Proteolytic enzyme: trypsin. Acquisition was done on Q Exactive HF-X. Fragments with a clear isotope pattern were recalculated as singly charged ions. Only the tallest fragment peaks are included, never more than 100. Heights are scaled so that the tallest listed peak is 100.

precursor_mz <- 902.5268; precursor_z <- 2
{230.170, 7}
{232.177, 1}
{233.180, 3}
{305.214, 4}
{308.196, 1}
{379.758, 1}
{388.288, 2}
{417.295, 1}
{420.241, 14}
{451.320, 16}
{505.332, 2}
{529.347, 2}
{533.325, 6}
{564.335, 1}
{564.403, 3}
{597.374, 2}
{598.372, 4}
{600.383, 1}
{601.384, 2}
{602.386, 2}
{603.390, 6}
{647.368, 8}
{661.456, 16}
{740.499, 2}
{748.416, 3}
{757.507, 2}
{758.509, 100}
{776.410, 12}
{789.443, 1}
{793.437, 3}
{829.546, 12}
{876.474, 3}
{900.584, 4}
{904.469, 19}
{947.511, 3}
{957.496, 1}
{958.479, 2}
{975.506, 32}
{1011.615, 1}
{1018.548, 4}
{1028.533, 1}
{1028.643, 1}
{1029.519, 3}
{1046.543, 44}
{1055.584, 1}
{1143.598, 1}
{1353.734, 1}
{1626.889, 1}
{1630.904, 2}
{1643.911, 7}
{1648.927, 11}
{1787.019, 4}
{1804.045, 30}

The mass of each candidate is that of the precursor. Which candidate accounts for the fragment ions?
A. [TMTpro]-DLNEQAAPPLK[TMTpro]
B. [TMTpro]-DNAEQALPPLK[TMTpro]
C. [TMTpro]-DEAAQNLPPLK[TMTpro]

A.

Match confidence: confident
Fragment annotation: intact tag = 305.214, int PPL = 308.196, b1 = 420.241, y1 = 451.320, a2 = 505.332, b2 = 533.325, y2 = 564.403, b3 = 647.368, y3 = 661.456, y4-H2O = 740.499, a4 = 748.416, y4 = 758.509, b4 = 776.410, y5 = 829.546, a5 = 876.474, y6 = 900.584, b5 = 904.469, a6 = 947.511, b6-H2O = 957.496, b6-NH3 = 958.479, b6 = 975.506, y7-NH3 = 1011.615, a7 = 1018.548, b7-H2O = 1028.533, y7 = 1028.643, b7-NH3 = 1029.519, b7 = 1046.543, b8 = 1143.598, b10 = 1353.734, precursor = 1804.045